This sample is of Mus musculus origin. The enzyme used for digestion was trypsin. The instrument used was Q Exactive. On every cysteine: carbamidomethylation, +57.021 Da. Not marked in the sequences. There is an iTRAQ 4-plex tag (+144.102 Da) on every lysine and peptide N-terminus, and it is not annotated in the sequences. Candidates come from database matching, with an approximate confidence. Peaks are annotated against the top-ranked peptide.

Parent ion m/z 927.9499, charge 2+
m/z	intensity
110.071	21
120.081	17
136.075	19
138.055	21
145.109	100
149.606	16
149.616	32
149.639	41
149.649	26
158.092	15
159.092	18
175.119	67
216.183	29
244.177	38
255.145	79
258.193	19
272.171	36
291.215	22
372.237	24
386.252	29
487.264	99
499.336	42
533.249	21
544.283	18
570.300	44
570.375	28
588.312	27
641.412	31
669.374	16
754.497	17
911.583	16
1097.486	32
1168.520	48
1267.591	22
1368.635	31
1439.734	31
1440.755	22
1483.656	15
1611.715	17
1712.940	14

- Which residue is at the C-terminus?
  Arginine (R)

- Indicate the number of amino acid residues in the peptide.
  15 residues long.

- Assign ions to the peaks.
  175.119 y1 +R, 272.171 y2 +P, 533.249 y4 +TC, 1097.486 y9, 1168.520 y10 +A, 1267.591 y11 +V, 1368.635 y12 +T, 1483.656 y13 +D, 1611.715 y14 +Q, 244.177 b1 +V, 372.237 b2 +Q, 487.264 b3 +D, 588.312 b4 +T, 158.092 y1-NH3, 255.145 y2-NH3, 570.300 b4-H2O, 669.374 b5-H2O, 216.183 a1, 120.081 imm F, 159.092 imm W, 145.109 cleaved tag

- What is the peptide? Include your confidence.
  VQDTVAGSSFWTCPR, probability 99%

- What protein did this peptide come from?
  RIKEN cDNA 1700001O22 gene (1700001O22Rik, A2APZ1), residues 278 to 292.

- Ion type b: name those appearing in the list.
  b1, b2, b3 and b4.

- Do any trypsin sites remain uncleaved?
  There are none.

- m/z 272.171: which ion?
  The peak at m/z 272.171 is assigned to y2, which represents the last 2 residues (PR), charge 1+.